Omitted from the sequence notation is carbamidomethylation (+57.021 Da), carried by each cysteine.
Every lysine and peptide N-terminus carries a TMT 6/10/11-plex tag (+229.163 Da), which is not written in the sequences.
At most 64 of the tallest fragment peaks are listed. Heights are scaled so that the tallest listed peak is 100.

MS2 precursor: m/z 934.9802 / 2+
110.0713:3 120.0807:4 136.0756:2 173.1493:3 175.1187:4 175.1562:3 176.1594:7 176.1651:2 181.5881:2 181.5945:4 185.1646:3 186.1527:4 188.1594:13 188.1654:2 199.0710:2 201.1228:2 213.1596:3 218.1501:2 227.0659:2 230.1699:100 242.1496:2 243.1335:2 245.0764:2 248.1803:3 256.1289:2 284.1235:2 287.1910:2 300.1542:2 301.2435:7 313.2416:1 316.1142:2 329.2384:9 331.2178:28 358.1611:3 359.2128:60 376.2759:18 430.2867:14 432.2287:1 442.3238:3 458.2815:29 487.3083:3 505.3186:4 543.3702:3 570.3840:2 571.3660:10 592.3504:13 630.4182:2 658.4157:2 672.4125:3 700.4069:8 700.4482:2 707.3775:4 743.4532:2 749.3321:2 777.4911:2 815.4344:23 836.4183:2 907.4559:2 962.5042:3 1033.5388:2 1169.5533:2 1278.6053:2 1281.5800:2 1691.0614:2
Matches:
#1 EVLEDFAEDSEK, probability 99%
PTMs: only the fixed ones; Precursor mass error: +0.1 ppm; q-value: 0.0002; Measured neutral mass: 1867.946 Da
Assigned peaks: cleaved tag at 230.1699 | b1 at 359.2128 | b2 at 458.2815 | a1 at 331.2178 | b5 at 815.4344 | y1 at 376.2759 | a2 at 430.2867 | y3 at 592.3504 | b3 at 571.3660 | b4 at 700.4069 | y2 at 505.3186 | imm F at 120.0807 | y4 at 707.3775 | b6 at 962.5042 | int VL-CO at 185.1646 | a3 at 543.3702 | int LED at 358.1611 | a4 at 672.4125 | int VL at 213.1596 | y2-H2O at 487.3083 | int LE at 243.1335 | y6 at 907.4559 | int ED at 245.0764 | int ED-H2O at 227.0659 | int AED at 316.1142 | y5 at 836.4183 | y8 at 1169.5533 | y9-NH3 at 1281.5800 | b7 at 1033.5388

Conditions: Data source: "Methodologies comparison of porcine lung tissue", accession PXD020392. Organism(s): Sus scrofa domesticus. Sample details: material: lung tissue; tmt mix: control and hydrogen sulfide inhalation lung samples; fraction: fraction 4. Proteolysis: trypsin. Peptides were fragmented with HCD and the spectra were recorded on Orbitrap Fusion Lumos.